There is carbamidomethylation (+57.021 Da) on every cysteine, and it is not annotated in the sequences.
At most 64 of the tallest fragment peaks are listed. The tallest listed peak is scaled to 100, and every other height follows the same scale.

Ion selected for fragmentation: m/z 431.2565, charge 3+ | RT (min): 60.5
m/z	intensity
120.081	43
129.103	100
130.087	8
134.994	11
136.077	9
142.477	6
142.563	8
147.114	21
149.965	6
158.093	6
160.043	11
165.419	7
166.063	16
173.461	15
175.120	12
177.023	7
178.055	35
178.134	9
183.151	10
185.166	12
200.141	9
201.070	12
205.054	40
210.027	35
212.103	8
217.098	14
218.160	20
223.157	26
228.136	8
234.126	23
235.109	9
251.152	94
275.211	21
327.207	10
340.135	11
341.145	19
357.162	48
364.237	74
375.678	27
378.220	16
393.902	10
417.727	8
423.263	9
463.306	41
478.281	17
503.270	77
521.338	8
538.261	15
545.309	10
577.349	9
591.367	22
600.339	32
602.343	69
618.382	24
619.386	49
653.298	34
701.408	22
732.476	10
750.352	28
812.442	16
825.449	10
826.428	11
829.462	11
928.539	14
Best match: LHIVQVVCK(cr)K
Conf.: strong, 90%
Modifications: crotonylation on K9
Chemical formula: C59H102N16O14S
Mass error: -0.4 ppm
Matched intensity: 44%
Protein's organism: Homo sapiens
Measured neutral mass: 1290.748 Da
Order not shown by the fragments: L1-H2, C8-K9
Assigned peaks: 129.103: y1-H2O, 130.087: y1-NH3, 147.114: y1, 223.157: a2, 251.152: b2, 327.207: int VQV, 364.237: b3, 463.306: b4, 478.281: int HIVQ, 503.270: y3, 591.367: b5, 602.343: y4, 701.408: y5, 812.442: y6-NH3, 829.462: y6, 928.539: y7

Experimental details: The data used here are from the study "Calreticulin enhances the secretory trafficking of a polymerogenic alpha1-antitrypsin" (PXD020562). Sample organism: Homo sapiens. Recorded for this sample: strain: Huh7.5; material: hepatoma cells; treatment: transfected with eYFP-ATZ; extract: GFP-Trap pull-down of eYFP-ATZ. The proteins had been digested by trypsin. MS2 fragmentation method: HCD.